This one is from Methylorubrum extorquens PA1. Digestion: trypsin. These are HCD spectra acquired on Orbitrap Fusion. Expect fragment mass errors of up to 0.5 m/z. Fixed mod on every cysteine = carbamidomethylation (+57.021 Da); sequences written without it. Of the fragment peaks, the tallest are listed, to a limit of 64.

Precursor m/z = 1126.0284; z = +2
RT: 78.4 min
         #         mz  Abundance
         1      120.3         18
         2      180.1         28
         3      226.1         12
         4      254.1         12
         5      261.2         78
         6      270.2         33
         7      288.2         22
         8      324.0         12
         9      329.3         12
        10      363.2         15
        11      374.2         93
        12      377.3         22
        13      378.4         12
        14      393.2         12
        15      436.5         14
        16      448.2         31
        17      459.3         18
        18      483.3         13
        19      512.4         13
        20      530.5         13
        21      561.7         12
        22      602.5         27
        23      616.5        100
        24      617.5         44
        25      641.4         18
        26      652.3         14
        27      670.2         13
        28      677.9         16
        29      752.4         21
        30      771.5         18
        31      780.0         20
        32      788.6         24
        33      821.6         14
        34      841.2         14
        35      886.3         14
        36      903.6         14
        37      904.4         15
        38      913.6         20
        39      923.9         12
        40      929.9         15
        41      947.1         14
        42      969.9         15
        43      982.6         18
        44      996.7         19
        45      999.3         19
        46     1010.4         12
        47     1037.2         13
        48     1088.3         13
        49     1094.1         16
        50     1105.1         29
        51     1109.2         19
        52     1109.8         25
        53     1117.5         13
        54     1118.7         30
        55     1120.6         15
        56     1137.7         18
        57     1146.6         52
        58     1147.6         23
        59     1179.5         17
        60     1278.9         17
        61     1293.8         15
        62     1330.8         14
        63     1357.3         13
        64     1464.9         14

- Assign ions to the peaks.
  {"120.3": "immonium F", "261.2": "b2", "288.2": "y2-H2O", "374.2": "b3", "377.3": "y3", "448.2": "y4", "459.3": "a4", "602.5": "b5", "616.5": "y6", "617.5": "y6+i", "641.4": "b6-H2O", "771.5": "y8-NH3", "788.6": "y8", "903.6": "y9", "1146.6": "y12", "1147.6": "y12+i", "1293.8": "y13", "1330.8": "b13-H2O", "1464.9": "y15"}

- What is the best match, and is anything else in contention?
  LM(+15.99)LIDGQGNFGSVDGDPAAAMR (confidence 99%)

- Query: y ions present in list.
  y3, y4, y6, y8, y9, y12, y13 and y15.

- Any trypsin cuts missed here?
  No missed cleavages.